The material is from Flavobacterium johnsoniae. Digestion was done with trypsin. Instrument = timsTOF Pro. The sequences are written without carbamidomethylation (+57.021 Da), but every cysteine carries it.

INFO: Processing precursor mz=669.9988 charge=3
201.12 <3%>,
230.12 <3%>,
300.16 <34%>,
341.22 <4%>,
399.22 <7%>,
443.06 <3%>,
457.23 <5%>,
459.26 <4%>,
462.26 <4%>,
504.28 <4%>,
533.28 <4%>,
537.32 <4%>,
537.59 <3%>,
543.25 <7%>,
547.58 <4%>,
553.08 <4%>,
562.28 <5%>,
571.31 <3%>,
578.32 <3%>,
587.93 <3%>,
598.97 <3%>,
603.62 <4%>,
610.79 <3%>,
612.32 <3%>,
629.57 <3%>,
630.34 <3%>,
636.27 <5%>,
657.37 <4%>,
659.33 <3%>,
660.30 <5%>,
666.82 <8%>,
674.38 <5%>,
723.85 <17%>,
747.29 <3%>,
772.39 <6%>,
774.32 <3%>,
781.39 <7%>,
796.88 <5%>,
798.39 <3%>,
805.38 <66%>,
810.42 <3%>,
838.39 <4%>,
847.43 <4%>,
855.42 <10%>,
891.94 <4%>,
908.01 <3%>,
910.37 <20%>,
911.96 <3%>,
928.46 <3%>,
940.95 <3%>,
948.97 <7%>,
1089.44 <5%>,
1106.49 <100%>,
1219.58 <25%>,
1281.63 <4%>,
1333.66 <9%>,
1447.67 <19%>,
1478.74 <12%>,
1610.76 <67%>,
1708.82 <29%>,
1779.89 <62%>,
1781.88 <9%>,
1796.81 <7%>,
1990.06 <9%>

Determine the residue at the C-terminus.
R, that is, arginine.

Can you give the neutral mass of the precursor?
Taking the proton mass 1.00728 off the m/z and then multiplying by 3 gives 2006.975 Da.

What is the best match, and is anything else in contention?
DIAVYNLIPVHDDAHCR (prob. 0.99)

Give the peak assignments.
1106.49 -> y9, 805.38 -> y13²⁺, 1779.89 -> y15, 300.16 -> b3, 1708.82 -> y14, 1219.58 -> y10, 910.37 -> y7, 723.85 -> y12²⁺, 1333.66 -> b12-NH3, 666.82 -> y11²⁺, 543.25 -> y4, 399.22 -> b4, 772.39 -> b7-NH3, 562.28 -> b5, 796.88 -> y13-NH3²⁺, 1089.44 -> y9-NH3, 504.28 -> internal-YNLI, 341.22 -> internal-NLI, 201.12 -> a2

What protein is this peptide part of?
tRNA pseudouridine synthase A (truA, A5FAV0), residues 125 to 141.